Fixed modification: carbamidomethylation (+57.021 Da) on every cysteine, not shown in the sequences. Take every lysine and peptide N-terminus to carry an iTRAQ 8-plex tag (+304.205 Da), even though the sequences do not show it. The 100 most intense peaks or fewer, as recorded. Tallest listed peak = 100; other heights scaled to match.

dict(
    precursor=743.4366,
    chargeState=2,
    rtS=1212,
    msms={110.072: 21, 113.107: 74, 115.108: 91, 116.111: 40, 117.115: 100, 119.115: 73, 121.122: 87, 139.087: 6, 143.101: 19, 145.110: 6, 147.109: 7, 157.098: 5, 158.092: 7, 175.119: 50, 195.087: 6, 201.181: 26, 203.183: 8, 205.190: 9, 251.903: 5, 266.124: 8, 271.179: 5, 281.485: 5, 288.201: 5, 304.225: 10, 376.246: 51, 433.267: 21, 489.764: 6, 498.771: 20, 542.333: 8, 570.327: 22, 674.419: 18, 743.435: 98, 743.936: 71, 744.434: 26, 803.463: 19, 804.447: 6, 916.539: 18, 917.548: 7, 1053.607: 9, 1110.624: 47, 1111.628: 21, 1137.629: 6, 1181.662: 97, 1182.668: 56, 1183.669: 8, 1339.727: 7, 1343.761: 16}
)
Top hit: AGHIETTLALR [high]
Elemental formula: C58[13C]7H112N19[15N]O19
Calculated mass: 1484.8618 Da
Intensity explained: 76%
Backbone bonds with an ion: 7 of 10
Source protein: Aminopeptidase (G8FZR0)
Taxon: Ctenopharyngodon idella
Neutral mass: 1484.859 Da
Residues the ladder does not order: T6-A9
Labelled peaks:
- 175.119: y1
- 288.201: y2
- 674.419: y6
- 803.463: y7
- 916.539: y8
- 1053.607: y9
- 1110.624: y10
- 376.246: b1
- 433.267: b2
- 570.327: b3
- 158.092: y1-NH3
- 271.179: y2-NH3
- 498.771: b7-H2O^2+
- 542.333: a3
- 743.435: precursor^2+
- 195.087: internal-GH
- 110.072: H immonium
- 113.107: reporter
- 115.108: reporter
- 116.111: reporter
- 117.115: reporter
- 119.115: reporter
- 121.122: reporter
- 743.936: precursor^2+ iso1
- 744.434: precursor^2+ iso2
- 917.548: y8 iso1
- 1111.628: y10 iso1

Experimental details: The protease used was trypsin. The peptides were measured on Q Exactive.